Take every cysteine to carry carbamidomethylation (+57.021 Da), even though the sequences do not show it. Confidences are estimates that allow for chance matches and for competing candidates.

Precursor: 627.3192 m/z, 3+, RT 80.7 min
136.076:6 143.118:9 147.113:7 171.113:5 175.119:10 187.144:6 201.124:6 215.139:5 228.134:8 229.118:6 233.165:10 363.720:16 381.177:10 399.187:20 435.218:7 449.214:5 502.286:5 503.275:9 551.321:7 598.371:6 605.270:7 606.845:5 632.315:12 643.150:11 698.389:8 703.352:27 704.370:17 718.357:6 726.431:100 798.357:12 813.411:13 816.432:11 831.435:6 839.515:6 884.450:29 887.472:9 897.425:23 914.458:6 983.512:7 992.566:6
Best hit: GAM[Oxidation]LTHGNVVADFSGFLK
Reliability: good
Competing matches: nothing close
Chemical formula: C84H130N22O25S; Monoisotopic mass: 1878.9298 Da; Precursor error: +3.2 ppm; Explained intensity: 23%; Cleavages seen: 7 of 17; Protein: Long-chain-fatty-acid--CoA ligase 6 (Acsl6, Q91WC3); Residues: 285-302; Residues whose order the peaks leave open: G1-N8, S14-L17
Fragment ions:
- 884.450: y(8)
- 897.425: b(9)
- 813.411: y(7)
- 798.357: b(8)
- 698.389: y(6)
- 983.512: y(9)
- 147.113: y(1)
- 551.321: y(5)
- 449.214: b(9) 2+

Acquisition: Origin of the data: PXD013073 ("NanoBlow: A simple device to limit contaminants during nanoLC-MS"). Taxon: Mus musculus. Experimental condition: material: brain tryptic digest; dose: 100 ng peptide injected. Proteins were cut into peptides with trypsin. Spectra from Q Exactive, fragmentation method HCD.